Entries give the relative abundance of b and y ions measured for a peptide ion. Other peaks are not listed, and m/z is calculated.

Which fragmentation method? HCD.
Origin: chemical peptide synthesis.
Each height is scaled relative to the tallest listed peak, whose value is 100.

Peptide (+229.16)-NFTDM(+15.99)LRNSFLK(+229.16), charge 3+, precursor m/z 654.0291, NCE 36
344.213 20 b1
376.276 41 y1
489.360 34 y2
491.282 12 b2
497.306 5 y6++
553.848 15 y7++
562.292 5 b7++
592.329 10 b3
627.366 39 y8++
636.428 20 y3
707.356 100 b4
723.460 20 y4
735.403 2 y10++
736.364 2 b10++
792.906 2 b11++
808.937 5 y11++
837.503 29 y5
854.392 10 b5
967.476 5 b6

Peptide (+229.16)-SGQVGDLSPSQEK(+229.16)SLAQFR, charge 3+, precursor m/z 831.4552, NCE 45
175.119 30 y1
317.202 22 b1
322.187 7 y2
374.224 22 b2
450.246 7 y3
502.282 76 b3
521.283 11 y4
539.832 4 y7++
601.351 16 b4
634.367 8 y5
658.372 12 b5
668.383 2 y9++
711.899 2 y10++
721.399 13 y6
760.425 6 y11++
773.399 100 b6
803.941 2 y12++
860.483 3 y13++
886.483 25 b7
929.999 1 b14++
946.507 3 y15++
973.515 19 b8
1078.657 6 y7
1157.600 2 b10
1159.623 1 b18++
1207.700 3 y8
1285.659 2 b11
1335.758 2 y9
1414.701 2 b12
1422.790 3 y10
1519.843 8 y11
1606.875 3 y12
1719.959 1 y13

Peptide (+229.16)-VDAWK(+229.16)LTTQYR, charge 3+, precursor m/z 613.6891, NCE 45
175.119 89 y1
329.239 30 b1
338.182 13 y2
444.266 100 b2
466.241 10 y3
515.303 47 b3
529.824 62 b5++
567.289 14 y4
586.366 16 b6++
636.889 7 b7++
668.336 15 y5
687.413 3 b8++
698.401 14 y9++
701.382 28 b4
755.914 4 y10++
781.420 20 y6
832.974 4 b10++
1138.678 5 y7

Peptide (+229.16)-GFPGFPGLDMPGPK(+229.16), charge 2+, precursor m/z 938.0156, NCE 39
287.192 41 b1
376.276 10 y1
434.260 68 b2
473.328 36 y2
530.350 17 y3
531.313 3 b3
570.818 4 y9++
588.334 24 b4
627.403 100 y4
721.389 2 y12++
735.403 32 b5
758.443 34 y5
873.470 6 y6
889.477 3 b7
986.554 2 y7
1002.561 2 b8
1043.576 2 y8
1117.588 19 b9
1140.628 15 y9
1248.628 4 b10
1287.697 1 y10
1402.703 1 b12
1441.771 3 y12

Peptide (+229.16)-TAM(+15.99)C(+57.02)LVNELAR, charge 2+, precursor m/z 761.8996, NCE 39
175.119 100 y1
246.156 14 y2
331.218 55 b1
359.240 48 y3
402.255 41 b2
488.283 7 y4
549.290 7 b3
561.276 3 y9++
602.326 14 y5
701.394 14 y6
709.321 10 b4
814.478 24 y7
822.405 7 b5
921.474 3 b6
974.509 17 y8

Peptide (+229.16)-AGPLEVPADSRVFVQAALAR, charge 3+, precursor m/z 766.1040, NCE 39
120.081 1 immonium F
175.119 20 y1
246.156 2 y2
301.207 11 b1
358.229 10 b2
359.240 2 y3
430.277 2 y4
501.314 3 y5
565.843 1 y10++
568.366 6 b4
609.359 100 y11++
629.373 5 y6
661.867 3 b11++
666.873 1 y12++
697.408 30 b5
728.441 5 y7
750.918 7 y14++
784.935 1 b13++
796.477 17 b6
800.452 11 y15++
834.470 2 b14++
864.973 1 y16++
875.510 7 y8
898.499 3 b15++
934.017 4 b16++
969.536 5 b17++
970.042 9 y18++
974.578 6 y9
998.552 7 y19++
1026.078 3 b18++
1061.597 4 b19++
1079.593 14 b9
1217.711 2 y11

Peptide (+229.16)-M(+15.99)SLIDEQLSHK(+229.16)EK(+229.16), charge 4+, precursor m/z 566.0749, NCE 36
333.883 13 y4+++
362.894 11 y5+++
376.276 8 y1
377.206 3 b1
400.589 5 y6+++
431.792 26 y3++
464.238 16 b2
486.289 8 y8+++
500.321 45 y4++
505.318 13 y2
524.631 5 y9+++
543.837 100 y5++
562.326 5 y10+++
577.322 32 b3
600.379 50 y6++
664.409 16 y7++
690.406 18 b4
728.930 11 y8++
786.443 21 y9++
805.433 18 b5
842.985 5 y10++
934.475 11 b6
1062.534 8 b7

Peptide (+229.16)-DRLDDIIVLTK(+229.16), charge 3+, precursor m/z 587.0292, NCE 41
251.153 5 b2++
345.197 3 b1
365.208 28 b4++
376.276 17 y1
422.722 100 b5++
477.323 34 y2
479.264 19 b6++
535.806 18 b7++
585.340 8 b8++
590.407 27 y3
641.882 1 b9++
689.476 16 y4
729.409 3 b4
844.436 20 b5
915.644 4 y6
957.520 8 b6
1030.671 1 y7
1070.604 6 b7
1169.673 2 b8

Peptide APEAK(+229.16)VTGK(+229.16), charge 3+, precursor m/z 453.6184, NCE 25
169.097 17 b2
267.676 2 y3++
298.140 18 b3
363.721 69 b5++
369.177 6 b4
376.276 10 y1
413.255 55 b6++
433.297 61 y2
463.779 17 b7++
495.839 34 y5++
531.358 48 y6++
534.345 100 y3
595.879 65 y7++
633.413 39 y4
644.405 8 y8++
726.435 2 b5

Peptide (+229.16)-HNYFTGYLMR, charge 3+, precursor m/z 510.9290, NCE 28
175.119 10 y1
241.140 42 b2++
291.657 2 y4++
306.159 6 y2
322.671 87 b3++
367.229 21 b1
370.692 4 y6++
396.206 15 b4++
419.243 16 y3
444.226 2 y7++
446.729 8 b5++
475.240 7 b6++
481.272 48 b2
556.772 2 b7++
582.307 18 y4
639.328 80 y5
644.335 46 b3
740.376 100 y6
791.404 10 b4
887.444 36 y7
949.473 3 b6
1050.508 3 y8

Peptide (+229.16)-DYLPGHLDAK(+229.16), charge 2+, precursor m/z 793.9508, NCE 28
345.197 23 b1
376.276 19 y1
447.313 65 y2
483.782 12 y7++
508.260 30 b2
540.324 5 y8++
562.340 15 y3
621.345 97 b3
621.856 4 y9++
675.424 14 y4
718.397 4 b4
775.419 5 b5
812.483 6 y5
869.504 7 y6
912.478 10 b6
966.557 100 y7
1025.562 8 b7
1079.641 7 y8
1140.589 33 b8
1211.626 6 b9
1242.704 9 y9

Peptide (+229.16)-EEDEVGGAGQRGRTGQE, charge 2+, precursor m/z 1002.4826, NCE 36
359.213 16 b1
488.255 13 b2
558.779 3 y11++
587.290 3 y12++
590.289 3 y5
603.282 74 b3
636.824 26 y13++
647.311 18 y6
679.331 4 b11++
701.345 100 y14++
732.325 39 b4
758.859 28 y15++
785.892 13 b13++
803.412 5 y7
823.380 23 y16++
831.393 15 b5
864.927 9 b15++
888.415 8 b6
928.956 19 b16++
945.436 6 b7
1016.473 6 b8
1116.550 4 y11
1272.640 7 y13
1357.655 4 b11
1401.683 6 y14

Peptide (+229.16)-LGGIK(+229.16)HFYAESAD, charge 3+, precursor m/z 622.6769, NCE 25
134.045 10 y1
205.082 18 y2
292.114 20 y3
421.157 10 y4
464.323 25 b5++
532.853 63 b6++
606.387 100 b7++
655.257 10 y6
687.919 47 b8++
723.437 50 b9++
787.958 55 b10++
831.474 15 b11++

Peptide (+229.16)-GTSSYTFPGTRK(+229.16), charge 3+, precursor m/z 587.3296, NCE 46
266.692 4 y2++
287.192 18 b1
376.276 69 y1
388.239 16 b2
394.253 14 y5++
467.787 5 y6++
475.271 31 b3
518.311 5 y7++
562.303 100 b4
599.843 3 y8++
686.875 4 y10++
690.446 4 y4
725.367 54 b5
737.399 3 y11++
787.499 32 y5
826.414 35 b6
934.567 13 y6
973.483 12 b7
1035.615 10 y7
1198.678 4 y8
1228.605 3 b10
1285.710 6 y9